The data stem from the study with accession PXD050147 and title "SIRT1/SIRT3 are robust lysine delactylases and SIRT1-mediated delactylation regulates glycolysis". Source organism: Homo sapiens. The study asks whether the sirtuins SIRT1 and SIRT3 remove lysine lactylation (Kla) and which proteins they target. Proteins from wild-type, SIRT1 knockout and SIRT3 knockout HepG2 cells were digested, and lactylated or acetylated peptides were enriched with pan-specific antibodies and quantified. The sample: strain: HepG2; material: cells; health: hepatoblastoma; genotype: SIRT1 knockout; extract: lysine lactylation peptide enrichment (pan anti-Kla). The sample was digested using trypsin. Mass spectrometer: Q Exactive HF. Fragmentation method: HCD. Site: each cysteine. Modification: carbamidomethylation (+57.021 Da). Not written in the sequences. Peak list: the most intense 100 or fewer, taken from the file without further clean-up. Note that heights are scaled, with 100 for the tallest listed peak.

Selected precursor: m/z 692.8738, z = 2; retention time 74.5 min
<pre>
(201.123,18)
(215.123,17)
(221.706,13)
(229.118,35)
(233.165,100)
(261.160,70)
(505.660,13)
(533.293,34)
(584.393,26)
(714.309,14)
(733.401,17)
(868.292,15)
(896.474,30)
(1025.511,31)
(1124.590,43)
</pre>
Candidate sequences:
1. FLVEYK(lac)SAVEK (prob. 75%)
Measured neutral mass: 1383.733 Da
What each peak is:
y5 533.293
y6 733.401
y7 896.474
y8 1025.511
y9 1124.590
b2 261.160
a2 233.165
int. VE-CO 201.123
int. VE 229.118